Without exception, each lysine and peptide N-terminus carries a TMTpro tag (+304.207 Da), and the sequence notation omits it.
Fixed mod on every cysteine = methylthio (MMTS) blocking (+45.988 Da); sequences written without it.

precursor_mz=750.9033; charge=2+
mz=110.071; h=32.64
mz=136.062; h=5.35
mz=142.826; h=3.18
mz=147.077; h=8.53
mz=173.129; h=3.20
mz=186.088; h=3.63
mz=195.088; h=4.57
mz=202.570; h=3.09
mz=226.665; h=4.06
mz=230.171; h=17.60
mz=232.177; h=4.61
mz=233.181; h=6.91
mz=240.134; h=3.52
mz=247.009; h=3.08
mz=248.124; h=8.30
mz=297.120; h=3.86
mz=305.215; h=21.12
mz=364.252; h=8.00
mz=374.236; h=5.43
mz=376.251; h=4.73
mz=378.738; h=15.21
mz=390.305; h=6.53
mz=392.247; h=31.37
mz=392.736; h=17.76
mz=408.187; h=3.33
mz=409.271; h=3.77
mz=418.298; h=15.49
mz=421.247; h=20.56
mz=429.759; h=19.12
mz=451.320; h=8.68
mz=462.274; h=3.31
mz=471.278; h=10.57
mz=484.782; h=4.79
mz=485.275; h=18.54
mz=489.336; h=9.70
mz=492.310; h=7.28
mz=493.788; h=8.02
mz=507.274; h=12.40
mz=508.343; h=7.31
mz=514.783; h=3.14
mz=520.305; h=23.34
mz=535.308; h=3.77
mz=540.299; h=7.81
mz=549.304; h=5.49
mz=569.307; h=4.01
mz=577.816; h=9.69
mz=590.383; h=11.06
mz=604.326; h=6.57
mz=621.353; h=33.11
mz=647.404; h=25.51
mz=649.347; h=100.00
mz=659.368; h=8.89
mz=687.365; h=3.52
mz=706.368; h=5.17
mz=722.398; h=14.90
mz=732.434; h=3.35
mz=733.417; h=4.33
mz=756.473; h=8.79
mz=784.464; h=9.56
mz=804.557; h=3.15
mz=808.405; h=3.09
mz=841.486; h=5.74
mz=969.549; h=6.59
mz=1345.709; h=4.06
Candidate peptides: {"IATGHGQQGVTQ": 0.99}
Calculated mass: 1499.8017 Da
Intensity explained: 34%
Species: Homo sapiens
Measured neutral mass: 1499.792 Da
Order not shown by the fragments: none
Annotated peaks:
* 110.071 = H immonium
* 647.404 = b4
* 305.215 = tag ion
* 421.247 = b6^2
* 485.275 = b7^2
* 418.298 = b1
* 590.383 = b3
* 489.336 = b2
* 577.816 = b9^2
* 784.464 = b5
* 756.473 = a5
* 147.077 = y1
* 248.124 = y2
* 540.299 = b8-H2O^2
* 969.549 = b7
* 390.305 = a1
* 841.486 = b6
* 549.304 = b8^2
* 569.307 = b9-NH3^2

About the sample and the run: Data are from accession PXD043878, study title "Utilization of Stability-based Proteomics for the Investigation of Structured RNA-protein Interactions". Sample organism: Homo sapiens. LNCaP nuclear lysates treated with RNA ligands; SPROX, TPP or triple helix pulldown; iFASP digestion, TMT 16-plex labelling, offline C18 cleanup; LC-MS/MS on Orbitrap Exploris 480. Sample conditions: strain: LNCaP; material: nuclear lysate. Digestion of the proteins employed trypsin. Fragment spectra were generated by HCD and measured on Orbitrap Exploris 480.